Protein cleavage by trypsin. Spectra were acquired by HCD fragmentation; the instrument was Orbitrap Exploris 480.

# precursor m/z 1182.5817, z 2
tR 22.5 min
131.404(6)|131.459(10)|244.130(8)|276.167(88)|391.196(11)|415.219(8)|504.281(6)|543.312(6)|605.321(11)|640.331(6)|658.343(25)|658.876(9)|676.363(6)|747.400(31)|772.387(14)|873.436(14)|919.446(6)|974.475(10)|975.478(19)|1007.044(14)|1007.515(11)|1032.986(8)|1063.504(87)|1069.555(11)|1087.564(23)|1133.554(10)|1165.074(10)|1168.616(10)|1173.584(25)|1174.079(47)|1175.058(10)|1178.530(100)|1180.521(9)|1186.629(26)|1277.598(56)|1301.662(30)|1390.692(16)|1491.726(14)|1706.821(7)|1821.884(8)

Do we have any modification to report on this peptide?
Yes. Modification list: deamidation on N12.

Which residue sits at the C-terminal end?
Arginine, R.

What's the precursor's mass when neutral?
By the relation M = (m/z − 1.00728) × 2, M is 2363.149 Da.

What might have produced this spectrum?
VSIDKDNTTIVN[+0.9840]GSGDAATIDTR, secure, 99%

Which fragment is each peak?
244.13 is internal DK; 276.17 is y2; 391.20 is y3; 415.22 is b4; 504.28 is y4; 543.31 is b5; 605.32 is y5; 640.33 is b6-H2O; 658.34 is b6; 676.36 is y6; 747.40 is y7; 772.39 is b7; 873.44 is b8; 919.45 is y9; 974.48 is b9; 975.48 is y19++; 1032.99 is y20++; 1063.50 is y11; 1069.56 is b10-H2O; 1087.56 is b10; 1168.62 is b11-H2O; 1173.58 is precursor-H2O++; 1174.08 is precursor-NH3++; 1178.53 is y12; 1186.63 is b11; 1277.60 is y13; 1301.66 is b12; 1390.69 is y14; 1491.73 is y15; 1706.82 is y17